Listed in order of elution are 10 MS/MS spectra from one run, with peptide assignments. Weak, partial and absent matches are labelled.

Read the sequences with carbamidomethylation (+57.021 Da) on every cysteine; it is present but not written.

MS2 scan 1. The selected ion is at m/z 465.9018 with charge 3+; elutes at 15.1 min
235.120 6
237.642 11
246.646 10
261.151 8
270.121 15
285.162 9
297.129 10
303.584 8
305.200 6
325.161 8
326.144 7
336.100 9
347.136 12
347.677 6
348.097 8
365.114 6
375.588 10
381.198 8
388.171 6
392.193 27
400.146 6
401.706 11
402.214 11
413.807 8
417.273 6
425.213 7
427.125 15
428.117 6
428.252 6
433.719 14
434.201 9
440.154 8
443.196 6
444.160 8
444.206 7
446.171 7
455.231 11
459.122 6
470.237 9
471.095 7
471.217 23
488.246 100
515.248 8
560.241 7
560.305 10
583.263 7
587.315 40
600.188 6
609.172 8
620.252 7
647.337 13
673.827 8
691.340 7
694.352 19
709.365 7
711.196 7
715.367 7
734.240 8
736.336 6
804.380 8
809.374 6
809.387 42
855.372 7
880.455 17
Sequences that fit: unknown

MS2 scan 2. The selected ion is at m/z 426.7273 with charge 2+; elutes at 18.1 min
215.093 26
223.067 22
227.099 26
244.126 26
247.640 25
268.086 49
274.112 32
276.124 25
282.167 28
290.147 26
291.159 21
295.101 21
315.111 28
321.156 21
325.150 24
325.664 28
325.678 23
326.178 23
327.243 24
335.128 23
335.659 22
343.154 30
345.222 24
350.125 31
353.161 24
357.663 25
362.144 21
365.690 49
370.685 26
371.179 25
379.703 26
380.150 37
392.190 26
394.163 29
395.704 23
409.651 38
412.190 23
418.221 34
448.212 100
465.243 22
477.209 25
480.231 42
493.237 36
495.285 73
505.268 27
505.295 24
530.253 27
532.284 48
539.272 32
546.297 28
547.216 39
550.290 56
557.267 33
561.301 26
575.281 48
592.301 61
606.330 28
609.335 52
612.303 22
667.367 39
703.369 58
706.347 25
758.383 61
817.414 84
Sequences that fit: unassigned

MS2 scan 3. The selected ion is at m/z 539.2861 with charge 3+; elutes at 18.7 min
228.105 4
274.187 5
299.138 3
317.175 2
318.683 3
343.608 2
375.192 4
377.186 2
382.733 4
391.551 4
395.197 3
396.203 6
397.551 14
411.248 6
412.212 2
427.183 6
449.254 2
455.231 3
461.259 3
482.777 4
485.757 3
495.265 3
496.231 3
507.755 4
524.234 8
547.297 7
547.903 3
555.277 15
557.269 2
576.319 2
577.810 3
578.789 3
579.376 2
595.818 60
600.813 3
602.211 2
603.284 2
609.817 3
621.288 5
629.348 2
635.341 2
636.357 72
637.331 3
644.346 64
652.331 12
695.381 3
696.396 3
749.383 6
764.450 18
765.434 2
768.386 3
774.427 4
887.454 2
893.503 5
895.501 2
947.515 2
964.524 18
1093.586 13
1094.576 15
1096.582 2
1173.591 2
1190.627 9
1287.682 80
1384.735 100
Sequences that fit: no peptide assigned
Some peaks fit a peptide that may have been co-isolated: MVPPPEAEKPQHVR, 3+, precursor 538.95. Ions: y2 274.19, y3 411.25, y5 636.36, y6 764.45, y10 1190.63, y11 1287.68, y12 1384.74

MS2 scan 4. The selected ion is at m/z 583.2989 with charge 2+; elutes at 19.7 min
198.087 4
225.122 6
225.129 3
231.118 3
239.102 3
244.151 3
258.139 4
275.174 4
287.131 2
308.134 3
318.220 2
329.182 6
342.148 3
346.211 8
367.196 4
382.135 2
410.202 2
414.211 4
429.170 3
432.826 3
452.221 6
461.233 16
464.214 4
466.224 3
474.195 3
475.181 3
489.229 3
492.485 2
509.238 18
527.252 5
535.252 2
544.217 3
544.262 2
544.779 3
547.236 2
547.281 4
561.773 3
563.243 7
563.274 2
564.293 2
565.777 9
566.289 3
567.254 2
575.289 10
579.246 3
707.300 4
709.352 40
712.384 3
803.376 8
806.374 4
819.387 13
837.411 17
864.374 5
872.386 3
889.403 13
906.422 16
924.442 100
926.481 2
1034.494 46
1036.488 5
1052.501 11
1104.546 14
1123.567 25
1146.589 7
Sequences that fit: no peptide assigned

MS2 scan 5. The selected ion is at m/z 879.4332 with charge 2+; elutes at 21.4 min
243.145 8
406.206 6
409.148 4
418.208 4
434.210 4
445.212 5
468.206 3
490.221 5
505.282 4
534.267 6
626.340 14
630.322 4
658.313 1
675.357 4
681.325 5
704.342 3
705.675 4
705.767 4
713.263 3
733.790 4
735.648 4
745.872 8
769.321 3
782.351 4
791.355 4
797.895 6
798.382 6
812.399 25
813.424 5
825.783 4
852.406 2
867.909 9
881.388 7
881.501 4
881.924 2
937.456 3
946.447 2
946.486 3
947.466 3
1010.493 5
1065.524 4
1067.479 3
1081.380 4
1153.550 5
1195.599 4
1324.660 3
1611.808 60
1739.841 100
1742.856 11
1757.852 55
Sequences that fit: unassigned

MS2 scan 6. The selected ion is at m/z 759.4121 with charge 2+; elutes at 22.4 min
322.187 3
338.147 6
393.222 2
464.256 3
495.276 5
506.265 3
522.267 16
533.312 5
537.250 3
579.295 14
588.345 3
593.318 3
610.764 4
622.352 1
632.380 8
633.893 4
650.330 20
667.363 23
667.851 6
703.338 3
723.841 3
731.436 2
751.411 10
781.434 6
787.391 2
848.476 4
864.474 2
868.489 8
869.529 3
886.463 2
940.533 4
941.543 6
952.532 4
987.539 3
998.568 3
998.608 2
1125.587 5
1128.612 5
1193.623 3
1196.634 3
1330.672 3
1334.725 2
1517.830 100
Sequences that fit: no confident match

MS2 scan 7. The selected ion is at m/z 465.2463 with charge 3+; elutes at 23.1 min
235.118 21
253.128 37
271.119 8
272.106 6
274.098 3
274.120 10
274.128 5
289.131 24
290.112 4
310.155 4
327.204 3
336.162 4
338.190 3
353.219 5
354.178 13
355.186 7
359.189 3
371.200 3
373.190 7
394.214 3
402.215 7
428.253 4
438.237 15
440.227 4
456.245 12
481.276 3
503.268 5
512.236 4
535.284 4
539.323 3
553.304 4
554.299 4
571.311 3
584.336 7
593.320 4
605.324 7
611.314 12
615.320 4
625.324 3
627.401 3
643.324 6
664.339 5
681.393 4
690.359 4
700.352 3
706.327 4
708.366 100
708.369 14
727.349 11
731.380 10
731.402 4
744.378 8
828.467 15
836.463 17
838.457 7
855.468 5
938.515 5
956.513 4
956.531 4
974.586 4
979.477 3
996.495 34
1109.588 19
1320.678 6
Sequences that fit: not identified

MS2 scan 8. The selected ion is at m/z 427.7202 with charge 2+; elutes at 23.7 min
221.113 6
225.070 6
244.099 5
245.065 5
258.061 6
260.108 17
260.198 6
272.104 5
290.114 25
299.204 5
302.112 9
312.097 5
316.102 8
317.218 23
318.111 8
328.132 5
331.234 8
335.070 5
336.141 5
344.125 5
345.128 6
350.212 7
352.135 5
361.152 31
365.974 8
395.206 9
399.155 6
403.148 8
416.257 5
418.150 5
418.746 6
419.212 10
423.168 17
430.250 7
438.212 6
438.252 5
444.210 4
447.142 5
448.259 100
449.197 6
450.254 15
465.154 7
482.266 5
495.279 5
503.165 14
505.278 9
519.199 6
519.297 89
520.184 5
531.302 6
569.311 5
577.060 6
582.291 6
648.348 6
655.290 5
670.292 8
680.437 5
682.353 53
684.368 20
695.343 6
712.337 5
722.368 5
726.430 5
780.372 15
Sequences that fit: no reliable match

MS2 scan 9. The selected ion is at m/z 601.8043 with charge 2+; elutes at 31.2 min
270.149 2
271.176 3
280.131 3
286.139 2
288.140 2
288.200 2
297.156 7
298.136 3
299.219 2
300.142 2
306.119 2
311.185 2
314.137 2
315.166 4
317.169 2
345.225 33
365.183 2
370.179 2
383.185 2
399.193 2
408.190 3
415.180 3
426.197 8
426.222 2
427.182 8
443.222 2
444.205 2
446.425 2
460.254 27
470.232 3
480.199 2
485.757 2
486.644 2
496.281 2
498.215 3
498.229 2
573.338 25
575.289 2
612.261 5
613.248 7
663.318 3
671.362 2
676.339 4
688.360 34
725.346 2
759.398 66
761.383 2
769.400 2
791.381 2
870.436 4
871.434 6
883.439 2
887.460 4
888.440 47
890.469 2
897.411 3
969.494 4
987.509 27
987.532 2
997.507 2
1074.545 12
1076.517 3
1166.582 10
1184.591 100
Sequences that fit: unassigned

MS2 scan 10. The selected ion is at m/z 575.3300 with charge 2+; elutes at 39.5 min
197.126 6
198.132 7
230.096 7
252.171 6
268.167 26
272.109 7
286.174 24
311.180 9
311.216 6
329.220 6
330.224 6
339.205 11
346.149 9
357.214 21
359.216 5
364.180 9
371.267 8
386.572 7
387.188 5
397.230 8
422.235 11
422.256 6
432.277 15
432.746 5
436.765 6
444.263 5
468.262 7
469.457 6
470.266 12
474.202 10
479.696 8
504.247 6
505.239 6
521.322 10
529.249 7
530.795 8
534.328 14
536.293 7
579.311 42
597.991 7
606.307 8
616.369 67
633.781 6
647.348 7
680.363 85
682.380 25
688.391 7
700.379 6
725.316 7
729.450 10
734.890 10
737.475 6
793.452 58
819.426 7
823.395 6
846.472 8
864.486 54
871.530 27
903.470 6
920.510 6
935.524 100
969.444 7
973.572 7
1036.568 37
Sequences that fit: unidentified

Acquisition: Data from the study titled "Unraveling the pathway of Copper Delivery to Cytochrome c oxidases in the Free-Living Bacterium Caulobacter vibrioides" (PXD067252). The sample was obtained from Caulobacter vibrioides NA1000. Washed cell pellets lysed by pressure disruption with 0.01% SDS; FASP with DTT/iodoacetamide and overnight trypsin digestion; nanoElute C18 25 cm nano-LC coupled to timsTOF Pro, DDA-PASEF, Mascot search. Recorded for this sample: strain: NA1000; material: whole cells. The digestion used trypsin. The instrument in this experiment was timsTOF Pro.